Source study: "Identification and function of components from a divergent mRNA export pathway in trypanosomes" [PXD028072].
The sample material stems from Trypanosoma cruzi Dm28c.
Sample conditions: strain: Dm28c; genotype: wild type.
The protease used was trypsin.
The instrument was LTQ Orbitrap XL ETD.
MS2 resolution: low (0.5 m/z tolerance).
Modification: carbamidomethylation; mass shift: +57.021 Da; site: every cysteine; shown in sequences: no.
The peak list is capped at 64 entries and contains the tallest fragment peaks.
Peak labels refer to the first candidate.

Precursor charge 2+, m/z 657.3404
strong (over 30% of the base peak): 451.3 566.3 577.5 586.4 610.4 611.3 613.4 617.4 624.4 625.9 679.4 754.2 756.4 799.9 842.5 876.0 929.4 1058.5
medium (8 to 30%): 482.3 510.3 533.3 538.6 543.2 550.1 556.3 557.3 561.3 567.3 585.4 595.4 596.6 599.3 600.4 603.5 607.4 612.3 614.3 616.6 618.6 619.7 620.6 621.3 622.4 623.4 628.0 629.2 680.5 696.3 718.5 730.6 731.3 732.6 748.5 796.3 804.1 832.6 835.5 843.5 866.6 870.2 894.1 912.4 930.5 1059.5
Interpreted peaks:
- 451.3: y3 +YLR
- 566.3: y4 +D
- 679.4: y5 +I
- 842.5: y6 +Y
- 929.4: y7 +S
- 1058.5: y8 +E
- 586.4: y9^2 +I
- 748.5: b7
- 567.3: y4+i
- 680.5: y5+i
- 843.5: y6+i
- 930.5: y7+i
- 1059.5: y8+i
ID: AAIESYIDYLR (high, 99%)
Chemical formula: C60H92N14O19; Monoisotopic mass: 1312.6663 Da; Precursor mass error: -0.1 ppm; Backbone bonds with an ion: 7 of 10; Source protein: 4-oxalocrotonate decarboxylase (TCDM_08459, V5BC65); Taxon: Trypanosoma cruzi; Order not fixed by the main ion series: Y9-R11